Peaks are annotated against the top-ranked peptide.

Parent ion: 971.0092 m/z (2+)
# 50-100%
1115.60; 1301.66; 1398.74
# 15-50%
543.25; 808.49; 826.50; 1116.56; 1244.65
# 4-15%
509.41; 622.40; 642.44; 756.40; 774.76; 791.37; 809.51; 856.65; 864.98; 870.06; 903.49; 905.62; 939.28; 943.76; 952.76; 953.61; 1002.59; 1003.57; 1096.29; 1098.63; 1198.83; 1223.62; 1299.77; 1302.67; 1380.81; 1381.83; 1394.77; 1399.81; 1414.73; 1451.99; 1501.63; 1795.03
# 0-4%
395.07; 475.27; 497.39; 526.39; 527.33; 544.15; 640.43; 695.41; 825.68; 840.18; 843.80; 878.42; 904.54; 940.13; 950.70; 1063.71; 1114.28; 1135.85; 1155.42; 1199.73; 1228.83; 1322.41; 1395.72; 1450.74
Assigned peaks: y5 (543.25) | y6 (642.44) | y7 (756.40) | y8 (903.49) | y10 (1115.60) | y11 (1244.65) | y12 (1301.66) | y13 (1414.73) | y14 (1501.63) | y16++ (864.98) | b5 (527.33) | b6 (640.43) | b8 (826.50) | b12 (1299.77) | b13 (1398.74) | b17 (1795.03) | y5-NH3 (526.39) | y10-NH3 (1098.63) | b5-H2O (509.41) | b6-H2O (622.40) | b8-H2O (808.49) | b9-H2O (905.62) | b13-H2O (1380.81) | y5 iso1 (544.15) | y8 iso1 (904.54) | y10 iso1 (1116.56) | y12 iso1 (1302.67) | b13 iso1 (1399.81)
Peptide: VINLSIGEPDFNVPNNAK [99%]
Modifications: none | Monoisotopic mass: 1940.0003 Da | Precursor error: +1.8 ppm | Bonds covered: 11 of 17 | Protein's organism: Clostridioides difficile | Measured neutral mass: 1940.004 Da

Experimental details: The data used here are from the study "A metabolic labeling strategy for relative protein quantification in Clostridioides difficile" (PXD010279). The sample analysed here came from Clostridioides difficile 630. Proteins were cut into peptides with trypsin. The measurements used LTQ Orbitrap Velos as the mass spectrometer and CID for fragmentation. Low-resolution MS/MS; allow 0.5 m/z on fragment masses.